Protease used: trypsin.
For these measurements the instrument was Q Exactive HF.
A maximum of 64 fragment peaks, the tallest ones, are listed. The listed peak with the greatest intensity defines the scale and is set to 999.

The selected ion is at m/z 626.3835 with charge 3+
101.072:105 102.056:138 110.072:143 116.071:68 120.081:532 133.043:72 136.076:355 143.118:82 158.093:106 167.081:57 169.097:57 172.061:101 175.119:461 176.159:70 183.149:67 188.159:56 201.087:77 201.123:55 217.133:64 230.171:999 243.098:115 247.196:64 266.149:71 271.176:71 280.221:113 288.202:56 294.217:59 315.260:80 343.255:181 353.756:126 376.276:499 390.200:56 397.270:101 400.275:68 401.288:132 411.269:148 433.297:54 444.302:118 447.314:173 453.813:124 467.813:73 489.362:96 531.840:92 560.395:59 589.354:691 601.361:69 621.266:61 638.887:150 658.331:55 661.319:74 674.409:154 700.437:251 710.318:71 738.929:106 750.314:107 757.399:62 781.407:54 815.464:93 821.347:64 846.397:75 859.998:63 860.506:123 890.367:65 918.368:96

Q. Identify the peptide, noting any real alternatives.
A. (+229.16)-K(+229.16)FSLQDVAELLR
Match probability: 99%
Close rivals: none found

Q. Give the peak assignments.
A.
230.17 → tag ion
589.35 → b6++
120.08 → F immonium
175.12 → y1
700.44 → y6
674.41 → b8++
638.89 → b7++
411.27 → b3++
102.06 → E immonium
401.29 → y3
158.09 → y1-NH3
738.93 → b9++
101.07 → Q immonium
815.46 → y7
531.84 → b5++
467.81 → b4++
271.18 → y2-NH3
294.22 → b1++
288.20 → y2

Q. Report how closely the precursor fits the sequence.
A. Computed m/z 626.3802, giving +5.3 ppm error.

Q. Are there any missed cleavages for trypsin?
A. 1 (after K1).

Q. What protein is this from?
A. NAD-dependent protein deacetylase sirtuin-3 (Sirt3, Q8R104), residues 57 to 68.